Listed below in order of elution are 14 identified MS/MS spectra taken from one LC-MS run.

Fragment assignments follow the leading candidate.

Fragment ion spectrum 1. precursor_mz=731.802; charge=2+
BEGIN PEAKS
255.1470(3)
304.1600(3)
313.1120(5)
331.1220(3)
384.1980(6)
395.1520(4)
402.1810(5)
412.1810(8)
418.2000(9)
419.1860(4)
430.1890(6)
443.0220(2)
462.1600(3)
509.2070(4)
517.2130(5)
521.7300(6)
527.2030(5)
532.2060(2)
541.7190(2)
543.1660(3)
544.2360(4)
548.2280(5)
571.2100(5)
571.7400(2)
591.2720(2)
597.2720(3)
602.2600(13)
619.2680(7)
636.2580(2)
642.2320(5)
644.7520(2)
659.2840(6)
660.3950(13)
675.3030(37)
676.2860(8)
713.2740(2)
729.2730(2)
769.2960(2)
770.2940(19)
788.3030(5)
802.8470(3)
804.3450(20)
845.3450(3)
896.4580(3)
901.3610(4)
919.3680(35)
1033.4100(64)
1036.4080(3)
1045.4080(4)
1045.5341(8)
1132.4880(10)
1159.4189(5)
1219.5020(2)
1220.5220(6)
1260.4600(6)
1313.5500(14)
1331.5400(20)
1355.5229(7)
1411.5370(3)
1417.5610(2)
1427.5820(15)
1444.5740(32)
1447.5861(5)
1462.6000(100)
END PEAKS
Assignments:
304.1600,y2 +Q(deam)R
419.1860,y3 +D
548.2280,y4 +E
619.2680,y5 +A
676.2860,y6 +G
804.3450,y7 +Q
919.3680,y8 +D
1033.4100,y9 +N
517.2130,y9^2
1132.4880,y10 +V
1219.5020,y11 +S
331.1220,b4
430.1890,b5 +V
544.2360,b6 +N
901.3610,y8-H2O
1331.5400,y12-NH3
313.1120,b4-H2O
412.1810,b5-H2O
527.2030,b6-NH3
642.2320,b7-NH3
769.2960,b8-H2O
770.2940,b8-NH3
1462.6000,p
Candidates, best first:
- GGESVNDQGAEDQ(deam)R | 0.95
Backbone bonds with an ion: 10 of 13

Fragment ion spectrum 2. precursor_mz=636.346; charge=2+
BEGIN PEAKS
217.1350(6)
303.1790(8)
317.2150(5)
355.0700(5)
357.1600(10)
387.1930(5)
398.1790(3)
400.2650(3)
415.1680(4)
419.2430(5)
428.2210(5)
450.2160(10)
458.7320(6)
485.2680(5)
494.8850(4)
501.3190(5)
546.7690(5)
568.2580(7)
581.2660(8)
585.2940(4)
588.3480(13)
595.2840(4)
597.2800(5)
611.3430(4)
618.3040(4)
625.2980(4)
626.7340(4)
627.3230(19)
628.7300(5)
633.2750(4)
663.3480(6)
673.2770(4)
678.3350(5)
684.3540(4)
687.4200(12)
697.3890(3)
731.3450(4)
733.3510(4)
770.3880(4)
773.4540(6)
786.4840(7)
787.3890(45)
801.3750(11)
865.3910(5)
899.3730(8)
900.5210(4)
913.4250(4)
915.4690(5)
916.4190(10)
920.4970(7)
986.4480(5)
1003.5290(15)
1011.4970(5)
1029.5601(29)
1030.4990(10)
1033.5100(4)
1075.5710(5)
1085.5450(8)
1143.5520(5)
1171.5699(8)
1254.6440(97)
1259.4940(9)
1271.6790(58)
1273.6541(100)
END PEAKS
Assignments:
400.2650,y3 +KPR
501.3190,y4 +T
588.3480,y5 +S
687.4200,y6 +V
786.4840,y7 +V
900.5210,y8 +N
1029.5601,y9 +E
585.2940,b5
684.3540,b6 +V
568.2580,b5-NH3
Candidates, best first:
- LEENVVSTKPR | 0.90
Backbone bonds with an ion: 7 of 10
Specificity: one end was not made by the enzyme

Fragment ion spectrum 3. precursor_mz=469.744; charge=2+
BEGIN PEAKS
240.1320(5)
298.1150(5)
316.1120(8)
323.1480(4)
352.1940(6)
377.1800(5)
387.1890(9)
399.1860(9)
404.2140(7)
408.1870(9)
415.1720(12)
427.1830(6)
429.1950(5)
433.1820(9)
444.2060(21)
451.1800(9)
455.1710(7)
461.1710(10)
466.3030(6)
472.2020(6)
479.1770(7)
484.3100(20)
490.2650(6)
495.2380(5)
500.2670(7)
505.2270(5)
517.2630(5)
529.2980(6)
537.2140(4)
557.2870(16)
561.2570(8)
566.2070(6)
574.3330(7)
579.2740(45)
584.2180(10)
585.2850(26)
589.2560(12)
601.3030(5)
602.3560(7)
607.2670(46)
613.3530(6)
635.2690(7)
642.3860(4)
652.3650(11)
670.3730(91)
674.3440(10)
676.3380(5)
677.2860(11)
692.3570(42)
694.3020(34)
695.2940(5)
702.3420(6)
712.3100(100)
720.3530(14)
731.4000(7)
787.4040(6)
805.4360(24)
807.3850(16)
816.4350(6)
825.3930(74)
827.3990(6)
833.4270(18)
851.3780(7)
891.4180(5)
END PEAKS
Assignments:
455.1710,y4
584.2180,y5 +E
712.3100,y6 +K
825.3930,y7 +L
484.3100,b4
613.3530,b5 +E
670.3730,b6 +G
833.4270,b7 +Y
566.2070,y5-H2O
694.3020,y6-H2O
807.3850,y7-H2O
466.3030,b4-H2O
652.3650,b6-H2O
805.4360,a7
316.1120,internal EEG
444.2060,internal KEEG
479.1770,internal EEGY
500.2670,internal LKEE
Candidates, best first:
- LLKEEGYS | 0.99
Backbone bonds with an ion: 7 of 7
Specificity: one end was not made by the enzyme

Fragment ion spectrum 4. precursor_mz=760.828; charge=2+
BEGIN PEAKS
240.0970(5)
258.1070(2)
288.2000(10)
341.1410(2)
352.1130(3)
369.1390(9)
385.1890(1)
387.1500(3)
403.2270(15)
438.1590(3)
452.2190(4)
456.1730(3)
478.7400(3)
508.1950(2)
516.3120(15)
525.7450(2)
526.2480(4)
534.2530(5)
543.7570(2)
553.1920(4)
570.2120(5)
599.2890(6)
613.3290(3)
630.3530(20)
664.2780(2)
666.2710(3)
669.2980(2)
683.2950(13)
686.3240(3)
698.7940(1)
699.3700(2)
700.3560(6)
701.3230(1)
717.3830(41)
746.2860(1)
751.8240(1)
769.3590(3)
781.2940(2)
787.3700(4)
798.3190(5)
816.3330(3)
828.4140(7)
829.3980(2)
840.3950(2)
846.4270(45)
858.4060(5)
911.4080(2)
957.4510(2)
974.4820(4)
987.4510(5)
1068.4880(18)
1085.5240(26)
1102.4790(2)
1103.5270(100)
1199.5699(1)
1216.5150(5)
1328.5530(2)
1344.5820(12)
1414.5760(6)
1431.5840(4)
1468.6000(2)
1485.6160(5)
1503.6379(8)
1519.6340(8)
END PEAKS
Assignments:
452.2190,b4
599.2890,b5 +F
686.3240,b6 +S
787.3700,b7 +T
858.4060,b8 +A
987.4510,b9 +E
1102.4790,b10 +D
1216.5150,b11 +N
1344.5820,b12 +Q
669.2980,b6-NH3
769.3590,b7-H2O
385.1890,b7-H2O^2
840.3950,b8-H2O
664.2780,b12-NH3^2
1414.5760,b13-NH3
751.8240,p-H2O^2
Candidates, best first:
- HSQVFSTAEDNQSA | 0.90
Backbone bonds with an ion: 9 of 13
Specificity: one end was not made by the enzyme

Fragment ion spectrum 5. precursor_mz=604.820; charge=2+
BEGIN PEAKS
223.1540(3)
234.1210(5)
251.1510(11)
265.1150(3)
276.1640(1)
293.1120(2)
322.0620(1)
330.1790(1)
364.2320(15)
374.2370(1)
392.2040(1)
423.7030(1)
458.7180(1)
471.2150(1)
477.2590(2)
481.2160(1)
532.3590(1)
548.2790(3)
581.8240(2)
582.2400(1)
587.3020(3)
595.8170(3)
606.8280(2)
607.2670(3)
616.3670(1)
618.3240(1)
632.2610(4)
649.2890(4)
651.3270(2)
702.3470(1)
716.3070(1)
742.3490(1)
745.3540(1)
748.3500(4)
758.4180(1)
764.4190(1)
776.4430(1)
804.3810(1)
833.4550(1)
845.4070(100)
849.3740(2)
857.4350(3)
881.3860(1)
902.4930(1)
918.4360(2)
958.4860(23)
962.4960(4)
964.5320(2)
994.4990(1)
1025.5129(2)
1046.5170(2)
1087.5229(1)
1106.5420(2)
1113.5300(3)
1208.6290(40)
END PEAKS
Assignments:
649.2890,y6
748.3500,y7 +V
845.4070,y8 +P
958.4860,y9 +L
548.2790,y10^2 +H
251.1510,b2 +LH
364.2320,b3 +L
632.2610,y6-NH3
758.4180,b7-NH3
223.1540,a2
595.8170,p-H2O^2
1208.6290,p
Candidates, best first:
- LHLPVQSGSDR | 0.99
Backbone bonds with an ion: 5 of 10
Source protein: tRNA-2-methylthio-N(6)-dimethylallyladenosine synthase (miaB, A0A258DER0)
Specificity: one end was not made by the enzyme

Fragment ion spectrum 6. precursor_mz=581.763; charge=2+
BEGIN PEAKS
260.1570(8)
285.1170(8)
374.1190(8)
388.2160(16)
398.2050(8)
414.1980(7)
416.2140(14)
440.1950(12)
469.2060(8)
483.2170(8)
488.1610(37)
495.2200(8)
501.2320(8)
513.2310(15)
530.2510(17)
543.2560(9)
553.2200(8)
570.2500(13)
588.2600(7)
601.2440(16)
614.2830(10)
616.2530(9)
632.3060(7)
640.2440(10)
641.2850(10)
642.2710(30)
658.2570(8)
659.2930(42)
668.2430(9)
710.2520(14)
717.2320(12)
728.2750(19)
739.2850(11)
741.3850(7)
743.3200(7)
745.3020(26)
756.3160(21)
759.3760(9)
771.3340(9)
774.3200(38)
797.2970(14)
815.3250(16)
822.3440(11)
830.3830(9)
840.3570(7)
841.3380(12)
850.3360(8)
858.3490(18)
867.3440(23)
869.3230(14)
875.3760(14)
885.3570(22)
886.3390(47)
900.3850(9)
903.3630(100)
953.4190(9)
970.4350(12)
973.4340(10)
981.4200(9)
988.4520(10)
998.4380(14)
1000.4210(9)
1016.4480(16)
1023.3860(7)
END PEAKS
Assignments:
260.1570,y2 +IQ
416.2140,b5
530.2510,b6 +N
659.2930,b7 +E
774.3200,b8 +D
903.3630,b9 +E
1016.4480,b10 +I
616.2530,y5-NH3
900.3850,y8-NH3
285.1170,b4-H2O
398.2050,b5-H2O
513.2310,b6-NH3
641.2850,b7-H2O
642.2710,b7-NH3
756.3160,b8-H2O
885.3570,b9-H2O
886.3390,b9-NH3
998.4380,b10-H2O
388.2160,a5
988.4520,a10
374.1190,internal EDE
414.1980,internal GLNE
488.1610,internal NEDE
Candidates, best first:
- ASSGLNEDEIQ | 0.99
Backbone bonds with an ion: 6 of 10
Specificity: one end was not made by the enzyme

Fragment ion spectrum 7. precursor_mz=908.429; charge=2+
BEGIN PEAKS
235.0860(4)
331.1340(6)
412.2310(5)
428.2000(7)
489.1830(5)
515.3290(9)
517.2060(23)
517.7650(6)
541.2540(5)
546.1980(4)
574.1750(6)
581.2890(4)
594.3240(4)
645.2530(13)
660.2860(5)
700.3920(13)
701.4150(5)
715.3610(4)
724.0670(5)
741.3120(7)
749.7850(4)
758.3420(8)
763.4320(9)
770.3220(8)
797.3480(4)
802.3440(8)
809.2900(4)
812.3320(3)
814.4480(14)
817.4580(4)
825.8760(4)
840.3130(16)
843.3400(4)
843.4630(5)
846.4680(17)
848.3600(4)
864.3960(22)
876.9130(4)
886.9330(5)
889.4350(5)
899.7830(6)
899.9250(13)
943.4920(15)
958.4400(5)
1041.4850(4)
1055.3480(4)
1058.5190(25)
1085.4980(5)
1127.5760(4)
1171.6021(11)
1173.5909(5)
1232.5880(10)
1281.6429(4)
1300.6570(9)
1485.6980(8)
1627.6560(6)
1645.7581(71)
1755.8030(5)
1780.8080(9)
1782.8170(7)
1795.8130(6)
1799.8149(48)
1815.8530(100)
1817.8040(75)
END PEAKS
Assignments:
515.3290,y4
814.4480,y7 +NGQ
943.4920,y8 +E
1058.5190,y9 +D
1171.6021,y10 +L
1645.7581,y14
517.2060,b5
758.3420,b7 +QL
1041.4850,y9-NH3
1281.6429,y11-H2O
864.3960,y15-NH3^2
899.9250,p-NH3^2
1815.8530,p
Candidates, best first:
- AVC(cam)GEQLDENGQNLIR | 0.90
Backbone bonds with an ion: 7 of 15
Specificity: one end was not made by the enzyme

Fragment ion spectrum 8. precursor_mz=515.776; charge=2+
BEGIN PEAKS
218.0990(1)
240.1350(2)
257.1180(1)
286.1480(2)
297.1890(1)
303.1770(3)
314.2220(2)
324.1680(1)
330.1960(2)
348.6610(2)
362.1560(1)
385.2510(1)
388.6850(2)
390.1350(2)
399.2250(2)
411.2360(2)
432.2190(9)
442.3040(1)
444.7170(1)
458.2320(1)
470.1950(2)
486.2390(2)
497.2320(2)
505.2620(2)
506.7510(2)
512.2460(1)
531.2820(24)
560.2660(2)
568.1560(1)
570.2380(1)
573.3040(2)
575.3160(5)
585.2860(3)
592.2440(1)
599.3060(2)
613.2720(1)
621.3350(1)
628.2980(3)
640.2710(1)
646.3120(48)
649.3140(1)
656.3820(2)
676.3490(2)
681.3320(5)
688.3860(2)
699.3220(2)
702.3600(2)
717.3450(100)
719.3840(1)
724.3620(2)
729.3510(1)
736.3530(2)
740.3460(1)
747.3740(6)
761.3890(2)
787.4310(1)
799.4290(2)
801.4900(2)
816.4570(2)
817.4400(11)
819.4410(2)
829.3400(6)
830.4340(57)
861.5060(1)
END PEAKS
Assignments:
303.1770,y3 +GAR
432.2190,y4 +E
531.2820,y5 +V
646.3120,y6 +D
717.3450,y7 +A
830.4340,y8 +I
286.1480,y3-NH3
628.2980,y6-H2O
399.2250,internal IADV
Candidates, best first:
- SLIADVEGAR | 0.99
Backbone bonds with an ion: 6 of 9
Source protein: Methyl-accepting chemotaxis protein McpR, putative (CC_2810, Q9A4M0)
Specificity: one end was not made by the enzyme

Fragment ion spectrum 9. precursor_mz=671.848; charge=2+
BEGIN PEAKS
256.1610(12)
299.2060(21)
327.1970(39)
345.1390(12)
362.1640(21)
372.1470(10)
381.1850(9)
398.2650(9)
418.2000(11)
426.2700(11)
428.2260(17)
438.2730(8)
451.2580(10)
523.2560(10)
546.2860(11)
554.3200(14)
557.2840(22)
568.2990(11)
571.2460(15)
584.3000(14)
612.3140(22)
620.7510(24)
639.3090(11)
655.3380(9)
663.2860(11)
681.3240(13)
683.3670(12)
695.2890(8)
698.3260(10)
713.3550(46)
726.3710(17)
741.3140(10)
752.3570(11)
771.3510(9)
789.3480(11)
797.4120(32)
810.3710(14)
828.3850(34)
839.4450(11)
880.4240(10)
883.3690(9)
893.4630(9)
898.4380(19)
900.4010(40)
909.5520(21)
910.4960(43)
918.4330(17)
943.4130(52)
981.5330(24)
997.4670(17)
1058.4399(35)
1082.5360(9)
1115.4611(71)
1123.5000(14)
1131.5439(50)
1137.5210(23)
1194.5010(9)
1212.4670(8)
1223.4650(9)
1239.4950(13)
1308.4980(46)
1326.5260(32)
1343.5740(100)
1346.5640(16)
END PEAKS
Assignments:
362.1640,y3 +TNQ
546.2860,y5 +IA
256.1610,b3 +AIA
327.1970,b4 +A
426.2700,b5 +V
554.3200,b7 +GA
683.3670,b8 +E
797.4120,b9 +N
910.4960,b10 +I
981.5330,b11 +A
345.1390,y3-NH3
771.3510,y7-H2O
900.4010,y9-NH3
893.4630,b10-NH3
299.2060,a4
372.1470,internal GAEN
Candidates, best first:
- AIAAVGAENIATNQ | 0.99
Backbone bonds with an ion: 8 of 13
Specificity: one end was not made by the enzyme

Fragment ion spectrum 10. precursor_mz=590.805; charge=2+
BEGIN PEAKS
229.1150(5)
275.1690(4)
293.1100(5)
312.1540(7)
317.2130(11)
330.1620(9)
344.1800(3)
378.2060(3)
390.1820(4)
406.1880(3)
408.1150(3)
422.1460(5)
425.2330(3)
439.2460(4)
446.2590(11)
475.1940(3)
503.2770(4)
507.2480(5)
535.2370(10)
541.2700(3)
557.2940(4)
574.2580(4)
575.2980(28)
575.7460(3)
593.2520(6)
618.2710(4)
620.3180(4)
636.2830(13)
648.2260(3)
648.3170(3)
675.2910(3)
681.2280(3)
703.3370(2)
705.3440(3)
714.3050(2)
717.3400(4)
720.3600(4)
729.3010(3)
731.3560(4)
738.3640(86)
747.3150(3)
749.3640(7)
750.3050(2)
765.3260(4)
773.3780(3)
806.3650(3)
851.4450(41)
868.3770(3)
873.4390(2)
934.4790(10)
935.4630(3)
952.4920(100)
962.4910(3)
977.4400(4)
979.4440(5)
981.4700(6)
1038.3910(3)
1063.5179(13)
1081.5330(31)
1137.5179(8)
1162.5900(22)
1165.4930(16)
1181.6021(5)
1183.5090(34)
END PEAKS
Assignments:
317.2130,y3 +LGK
446.2590,y4 +E
575.2980,y5 +E
738.3640,y6 +Y
851.4450,y7 +L
952.4920,y8 +T
1081.5330,y9 +E
541.2700,y9^2
229.1150,b2 +VE
330.1620,b3 +T
557.2940,y5-H2O
720.3600,y6-H2O
934.4790,y8-H2O
935.4630,y8-NH3
1063.5179,y9-H2O
312.1540,b3-H2O
425.2330,b4-H2O
717.3400,b6-H2O
293.1100,internal YE
344.1800,internal ETL
535.2370,internal LYEE
Candidates, best first:
- VETLYEELGK | 0.99
Backbone bonds with an ion: 7 of 9
Specificity: one end was not made by the enzyme

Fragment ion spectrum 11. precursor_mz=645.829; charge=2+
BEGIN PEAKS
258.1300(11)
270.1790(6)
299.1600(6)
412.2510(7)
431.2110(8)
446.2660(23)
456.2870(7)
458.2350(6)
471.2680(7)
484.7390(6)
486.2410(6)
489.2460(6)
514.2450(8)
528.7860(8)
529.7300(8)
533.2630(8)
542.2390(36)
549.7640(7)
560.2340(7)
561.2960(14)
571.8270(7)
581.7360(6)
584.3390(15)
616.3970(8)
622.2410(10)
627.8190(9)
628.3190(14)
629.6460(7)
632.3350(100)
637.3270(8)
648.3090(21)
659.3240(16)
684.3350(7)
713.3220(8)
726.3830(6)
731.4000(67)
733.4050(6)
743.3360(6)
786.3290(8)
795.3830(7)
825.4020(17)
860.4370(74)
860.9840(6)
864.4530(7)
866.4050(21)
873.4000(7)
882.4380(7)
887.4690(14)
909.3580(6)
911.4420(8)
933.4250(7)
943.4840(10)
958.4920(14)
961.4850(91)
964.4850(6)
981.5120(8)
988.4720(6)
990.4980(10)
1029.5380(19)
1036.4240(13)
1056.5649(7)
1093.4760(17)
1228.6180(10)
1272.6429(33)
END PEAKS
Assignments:
446.2660,y4
561.2960,y5 +D
632.3350,y6 +A
731.4000,y7 +V
860.4370,y8 +E
961.4850,y9 +T
431.2110,b4
659.3240,b6 +EV
943.4840,y9-H2O
1056.5649,y10-H2O
528.7860,y10-H2O^2
542.2390,b5-H2O
637.3270,p-NH3^2
Candidates, best first:
- DTLTEVADGTLR | 0.99
Backbone bonds with an ion: 6 of 11
Specificity: one end was not made by the enzyme

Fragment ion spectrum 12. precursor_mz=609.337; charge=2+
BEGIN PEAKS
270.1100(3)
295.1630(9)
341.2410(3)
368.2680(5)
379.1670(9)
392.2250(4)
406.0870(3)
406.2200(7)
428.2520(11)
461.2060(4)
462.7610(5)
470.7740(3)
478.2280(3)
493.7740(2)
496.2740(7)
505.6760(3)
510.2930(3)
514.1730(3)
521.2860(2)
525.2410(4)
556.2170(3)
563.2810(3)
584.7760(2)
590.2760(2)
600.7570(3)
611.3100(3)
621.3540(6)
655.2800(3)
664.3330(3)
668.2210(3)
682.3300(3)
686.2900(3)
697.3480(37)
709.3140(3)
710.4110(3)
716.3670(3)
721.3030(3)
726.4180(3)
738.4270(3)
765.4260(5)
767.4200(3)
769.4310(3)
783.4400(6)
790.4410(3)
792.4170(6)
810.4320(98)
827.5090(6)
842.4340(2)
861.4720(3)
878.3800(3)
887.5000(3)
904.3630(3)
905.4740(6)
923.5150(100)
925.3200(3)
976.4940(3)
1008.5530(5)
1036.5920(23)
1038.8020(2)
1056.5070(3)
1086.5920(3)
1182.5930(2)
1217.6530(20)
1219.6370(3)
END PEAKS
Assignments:
295.1630,y2 +LY
790.4410,y7
428.2520,b4
697.3480,b7 +PGD
810.4320,b8 +I
923.5150,b9 +L
1036.5920,b10 +L
792.4170,b8-H2O
510.2930,b10-NH3^2
496.2740,internal PGDIL
Candidates, best first:
- KPTTPGDILLY | 0.95
Backbone bonds with an ion: 5 of 10
Specificity: one end was not made by the enzyme

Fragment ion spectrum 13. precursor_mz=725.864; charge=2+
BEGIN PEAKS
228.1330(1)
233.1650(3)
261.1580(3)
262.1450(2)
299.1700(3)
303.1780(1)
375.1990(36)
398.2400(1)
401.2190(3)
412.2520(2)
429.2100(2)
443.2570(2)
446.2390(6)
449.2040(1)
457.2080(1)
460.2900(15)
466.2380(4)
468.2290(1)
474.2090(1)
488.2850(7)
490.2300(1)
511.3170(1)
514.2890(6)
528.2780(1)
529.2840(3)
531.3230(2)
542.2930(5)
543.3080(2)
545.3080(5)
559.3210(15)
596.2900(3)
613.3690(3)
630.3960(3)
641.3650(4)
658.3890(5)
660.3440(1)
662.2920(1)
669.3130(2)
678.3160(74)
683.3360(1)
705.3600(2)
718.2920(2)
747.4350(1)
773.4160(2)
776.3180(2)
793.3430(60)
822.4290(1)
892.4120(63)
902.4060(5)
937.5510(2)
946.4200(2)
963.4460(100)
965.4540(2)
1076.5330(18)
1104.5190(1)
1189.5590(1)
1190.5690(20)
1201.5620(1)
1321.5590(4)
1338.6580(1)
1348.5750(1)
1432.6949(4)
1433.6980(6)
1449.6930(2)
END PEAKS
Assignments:
303.1780,y2 +QR
466.2380,y3 +Y
678.3160,y5 +PD
793.3430,y6 +D
892.4120,y7 +V
963.4460,y8 +A
1076.5330,y9 +I
1190.5690,y10 +N
261.1580,b2 +LF
375.1990,b3 +N
488.2850,b4 +I
559.3210,b5 +A
658.3890,b6 +V
773.4160,b7 +D
776.3180,y6-NH3
946.4200,y8-NH3
542.2930,b5-NH3
641.3650,b6-NH3
233.1650,a2
460.2900,a4
531.3230,a5
630.3960,a6
228.1330,internal NI
299.1700,internal NIA
398.2400,internal NIAV
446.2390,internal FNIA
Candidates, best first:
- LFNIAVDPDYQR | 0.99
Backbone bonds with an ion: 8 of 11
Specificity: one end was not made by the enzyme

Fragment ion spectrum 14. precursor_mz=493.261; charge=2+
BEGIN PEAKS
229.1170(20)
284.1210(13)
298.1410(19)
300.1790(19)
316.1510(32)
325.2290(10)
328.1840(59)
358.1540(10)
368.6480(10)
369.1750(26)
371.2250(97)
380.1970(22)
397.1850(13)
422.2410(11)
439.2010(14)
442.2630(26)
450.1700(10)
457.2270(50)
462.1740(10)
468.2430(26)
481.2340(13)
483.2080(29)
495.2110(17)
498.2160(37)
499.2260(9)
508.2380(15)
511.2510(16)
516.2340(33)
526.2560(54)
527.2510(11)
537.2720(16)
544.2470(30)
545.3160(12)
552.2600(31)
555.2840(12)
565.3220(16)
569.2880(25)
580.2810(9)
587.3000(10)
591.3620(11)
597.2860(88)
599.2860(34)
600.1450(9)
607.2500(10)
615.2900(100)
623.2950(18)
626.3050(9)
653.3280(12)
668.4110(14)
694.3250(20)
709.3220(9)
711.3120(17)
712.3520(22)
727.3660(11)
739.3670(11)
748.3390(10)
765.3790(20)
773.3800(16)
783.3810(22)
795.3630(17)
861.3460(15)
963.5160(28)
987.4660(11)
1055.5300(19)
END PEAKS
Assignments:
371.2250,y4
442.2630,y5 +A
229.1170,b2 +DL
328.1840,b3 +V
457.2270,b4 +E
615.2900,b6 +SA
712.3520,b7 +P
783.3810,b8 +A
597.2860,b6-H2O
694.3250,b7-H2O
765.3790,b8-H2O
587.3000,a6
Candidates, best first:
- DLVESAPAAL | 0.99
Backbone bonds with an ion: 7 of 9
Specificity: one end was not made by the enzyme

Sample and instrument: The peptides come from proteins digested with trypsin. These spectra were measured on timsTOF Pro.